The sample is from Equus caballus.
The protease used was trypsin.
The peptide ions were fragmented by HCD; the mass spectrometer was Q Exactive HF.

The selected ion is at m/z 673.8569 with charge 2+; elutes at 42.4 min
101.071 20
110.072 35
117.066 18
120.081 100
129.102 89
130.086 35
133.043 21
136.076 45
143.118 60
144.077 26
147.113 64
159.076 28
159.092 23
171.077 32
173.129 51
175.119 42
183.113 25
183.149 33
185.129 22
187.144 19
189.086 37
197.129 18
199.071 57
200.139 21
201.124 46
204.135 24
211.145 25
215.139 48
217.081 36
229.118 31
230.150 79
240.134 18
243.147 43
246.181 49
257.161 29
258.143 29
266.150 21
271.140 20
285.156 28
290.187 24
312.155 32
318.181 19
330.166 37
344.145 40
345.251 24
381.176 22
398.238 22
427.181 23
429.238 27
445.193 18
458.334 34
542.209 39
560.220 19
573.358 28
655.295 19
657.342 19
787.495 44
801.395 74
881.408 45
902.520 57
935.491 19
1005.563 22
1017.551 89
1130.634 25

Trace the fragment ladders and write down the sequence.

The precursor's neutral mass is 1345.699 Da, given m/z 673.8569 and charge 2+.

y ions in order from the C-terminus, measured from water plus a proton (19.018):
y1 147.113: +128.095 = K
y2 246.181: +99.068 = V
y3 345.251: +99.070 = V
y4 458.334: +113.083 = L/I
y5 573.358: +115.024 = D
y7 787.495: +214.137 = a gap consistent with L/I + T
y8 902.520: +115.025 = D
y9 1017.551: +115.031 = D
y10 1130.634: +113.083 = L/I
Delta (MH+ - last y): 216.07 = a gap consistent with D + T, or E + S

Beginning at a proton (1.007), read the b ions from the N-terminus:
b2 217.081: +216.074 = a gap consistent with D + T, or E + S
b3 330.166: +113.085 = L/I
b4 445.193: +115.027 = D
b5 560.220: +115.027 = D

These steps get as far as (216.074 Da)LDD(214.137 Da)DLVVK, leaving the gaps open. L is written for L/I.

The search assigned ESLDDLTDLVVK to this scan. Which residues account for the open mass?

ES accounts for the 216.074 gap (calc. 216.075).
LT accounts for the 214.137 gap (calc. 214.132).
Calculated mass 1345.698 Da; observed 1345.699 Da.

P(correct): 99%
Identified fragments:
  147.113 y1
  246.181 y2
  345.251 y3
  458.334 y4
  573.358 y5
  787.495 y7
  902.520 y8
  1017.551 y9
  1130.634 y10
  217.081 b2
  330.166 b3
  445.193 b4
  560.220 b5
  129.102 y1-H2O
  130.086 y1-NH3
  199.071 b2-H2O
  312.155 b3-H2O
  427.181 b4-H2O
  542.209 b5-H2O
  655.295 b6-H2O
  189.086 a2
  344.145 int(LDD)
  429.238 int(TDLV)